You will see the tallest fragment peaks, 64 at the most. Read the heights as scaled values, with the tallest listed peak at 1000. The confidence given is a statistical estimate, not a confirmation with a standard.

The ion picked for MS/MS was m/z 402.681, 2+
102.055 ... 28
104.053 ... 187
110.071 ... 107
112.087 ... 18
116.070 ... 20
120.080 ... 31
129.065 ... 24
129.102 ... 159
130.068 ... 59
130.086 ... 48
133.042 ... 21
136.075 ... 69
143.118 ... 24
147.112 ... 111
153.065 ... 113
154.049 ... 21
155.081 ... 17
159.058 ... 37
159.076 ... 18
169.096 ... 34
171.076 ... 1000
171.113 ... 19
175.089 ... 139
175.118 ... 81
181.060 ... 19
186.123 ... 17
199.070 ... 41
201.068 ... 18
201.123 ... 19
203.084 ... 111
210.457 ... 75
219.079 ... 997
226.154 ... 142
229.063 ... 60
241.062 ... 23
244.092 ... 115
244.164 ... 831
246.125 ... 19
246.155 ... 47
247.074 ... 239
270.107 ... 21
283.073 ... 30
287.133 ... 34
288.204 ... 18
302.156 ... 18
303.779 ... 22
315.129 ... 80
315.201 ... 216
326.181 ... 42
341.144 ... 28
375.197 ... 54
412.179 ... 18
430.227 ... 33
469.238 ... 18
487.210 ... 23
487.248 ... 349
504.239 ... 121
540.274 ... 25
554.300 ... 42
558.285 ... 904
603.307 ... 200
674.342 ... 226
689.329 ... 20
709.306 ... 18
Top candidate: DMAGDAPK
Est. probability: 99%
Mods: none
Share of listed intensity explained: 63%
Bond coverage: 7 of 7
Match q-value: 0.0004
Observed mass: 803.347 Da
Residues whose order the peaks leave open: none
Labelled peaks:
102.055 ... 28 = none
104.053 ... 187 = imm M
110.071 ... 107 = none
112.087 ... 18 = none
116.070 ... 20 = none
120.080 ... 31 = none
129.065 ... 24 = int(AG)
129.102 ... 159 = y1-H2O
130.068 ... 59 = none
130.086 ... 48 = y1-NH3
133.042 ... 21 = none
136.075 ... 69 = none
143.118 ... 24 = none
147.112 ... 111 = y1
153.065 ... 113 = none
154.049 ... 21 = none
155.081 ... 17 = none
159.058 ... 37 = none
159.076 ... 18 = none
169.096 ... 34 = int(AP)
171.076 ... 1000 = none
171.113 ... 19 = none
175.089 ... 139 = int(MA-CO)
175.118 ... 81 = none
181.060 ... 19 = none
186.123 ... 17 = none
199.070 ... 41 = none
201.068 ... 18 = none
201.123 ... 19 = none
203.084 ... 111 = int(MA)
210.457 ... 75 = none
219.079 ... 997 = a2
226.154 ... 142 = y2-H2O
229.063 ... 60 = b2-H2O
241.062 ... 23 = none
244.092 ... 115 = int(AGD)
244.164 ... 831 = y2
246.125 ... 19 = none
246.155 ... 47 = none
247.074 ... 239 = b2
270.107 ... 21 = none
283.073 ... 30 = none
287.133 ... 34 = none
288.204 ... 18 = none
302.156 ... 18 = none
303.779 ... 22 = none
315.129 ... 80 = int(AGDA)
315.201 ... 216 = y3
326.181 ... 42 = none
341.144 ... 28 = int(GDAP)
375.197 ... 54 = none
412.179 ... 18 = none
430.227 ... 33 = y4
469.238 ... 18 = y5-H2O
487.210 ... 23 = none
487.248 ... 349 = y5
504.239 ... 121 = none
540.274 ... 25 = y6-H2O
554.300 ... 42 = none
558.285 ... 904 = y6
603.307 ... 200 = none
674.342 ... 226 = none
689.329 ... 20 = y7
709.306 ... 18 = none

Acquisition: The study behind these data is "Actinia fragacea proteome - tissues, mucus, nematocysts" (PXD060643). Sample organism: Actinia fragacea. Conditions of this sample: extract: SDT buffer protein extract, trypsin digest. Proteins were cut into peptides with trypsin. The peptide ions were fragmented by HCD; the mass spectrometer was Q Exactive HF.